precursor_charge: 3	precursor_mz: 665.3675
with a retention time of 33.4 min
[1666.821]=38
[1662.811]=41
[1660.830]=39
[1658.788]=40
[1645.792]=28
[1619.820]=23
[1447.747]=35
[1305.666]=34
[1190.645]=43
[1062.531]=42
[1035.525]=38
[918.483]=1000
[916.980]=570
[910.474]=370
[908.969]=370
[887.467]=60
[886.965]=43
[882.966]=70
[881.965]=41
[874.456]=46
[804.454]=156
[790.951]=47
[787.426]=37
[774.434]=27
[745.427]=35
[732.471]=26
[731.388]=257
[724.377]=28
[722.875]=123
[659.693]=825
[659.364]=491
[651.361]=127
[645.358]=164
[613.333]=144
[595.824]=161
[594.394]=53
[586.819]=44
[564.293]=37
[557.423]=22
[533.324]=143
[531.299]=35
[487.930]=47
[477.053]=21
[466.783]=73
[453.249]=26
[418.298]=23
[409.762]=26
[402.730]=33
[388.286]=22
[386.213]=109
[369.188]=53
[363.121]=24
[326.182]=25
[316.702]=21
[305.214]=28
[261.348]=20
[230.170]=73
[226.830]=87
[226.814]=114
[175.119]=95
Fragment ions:
y1 +R	175.119
y3 +PN	386.213
y4++ +K[+304.2071]	409.762
y5++ +N	466.783
y6++ +E	531.299
y7 +E	1190.645
y7++	595.824
y8 +D	1305.666
y9++ +R	731.388
y9+++	487.930
b1 +[+304.2071]-I	418.298
b2 +D	533.324
b4 +RD	804.454
b4++	402.730
b6 +EE	1062.531
y3-NH3	369.188
y7-H2O++	586.819
y9-NH3++	722.875
b4-NH3	787.426
prec-H2O+++	659.364
prec-NH3+++	659.693
whole tag	305.214
Hits: {"[+304.2071]-IDRDEENK[+304.2071]PNR": "almost certain"}
Theoretical neutral mass: 1993.0838 Da
Intensity explained: 42%
Cleavages seen: 9 of 10
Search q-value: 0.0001
Stretches of unproven order: P9-N10

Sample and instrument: The digest was prepared with trypsin. The instrument used was Orbitrap Fusion Lumos.